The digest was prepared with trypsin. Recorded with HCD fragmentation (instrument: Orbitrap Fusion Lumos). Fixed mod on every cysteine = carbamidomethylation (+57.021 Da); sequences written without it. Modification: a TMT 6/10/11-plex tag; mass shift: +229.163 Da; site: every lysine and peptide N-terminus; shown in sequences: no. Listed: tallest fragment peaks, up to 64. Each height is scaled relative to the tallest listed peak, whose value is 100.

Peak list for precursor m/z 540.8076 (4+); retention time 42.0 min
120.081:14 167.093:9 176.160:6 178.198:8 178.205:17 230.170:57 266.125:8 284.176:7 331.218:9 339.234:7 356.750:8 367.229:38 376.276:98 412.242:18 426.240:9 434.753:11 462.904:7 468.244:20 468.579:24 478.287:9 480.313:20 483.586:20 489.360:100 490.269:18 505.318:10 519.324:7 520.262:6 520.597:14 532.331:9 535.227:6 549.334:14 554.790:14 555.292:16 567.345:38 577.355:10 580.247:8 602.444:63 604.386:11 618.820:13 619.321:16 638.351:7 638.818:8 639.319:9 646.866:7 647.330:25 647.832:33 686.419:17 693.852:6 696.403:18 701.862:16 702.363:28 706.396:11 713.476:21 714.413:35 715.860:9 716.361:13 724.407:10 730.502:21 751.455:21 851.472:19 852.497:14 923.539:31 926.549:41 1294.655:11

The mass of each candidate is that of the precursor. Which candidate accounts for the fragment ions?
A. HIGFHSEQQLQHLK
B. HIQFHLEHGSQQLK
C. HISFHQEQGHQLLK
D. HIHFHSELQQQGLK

C
b and y ions with a match: 5 for A, 4 for B, 17 for C and 4 for D.

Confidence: 99%
Peaks accounted for:
- y1, 376.276
- y2, 489.360
- y3, 602.444
- y4, 730.502
- b1, 367.229
- b2, 480.313
- b3, 567.345
- b3²⁺, 284.176
- b4, 714.413
- b5, 851.472
- b5²⁺, 426.240
- b6²⁺, 490.269
- b7²⁺, 554.790
- b8²⁺, 618.820
- b9²⁺, 647.330
- b10²⁺, 715.860
- b11³⁺, 520.262
- y4-NH3, 713.476
- y9-NH3²⁺, 646.866
- b3-H2O, 549.334
- b4-H2O, 696.403
- b9-NH3²⁺, 638.818
- a1, 339.234
- a4, 686.419
- int HQ, 266.125
- imm. F, 120.081
- whole tag, 230.170
- b7²⁺ isotope, 555.292
- b8²⁺ isotope, 619.321
- b9-NH3²⁺ isotope, 639.319
- b9²⁺ isotope, 647.832
- b10²⁺ isotope, 716.361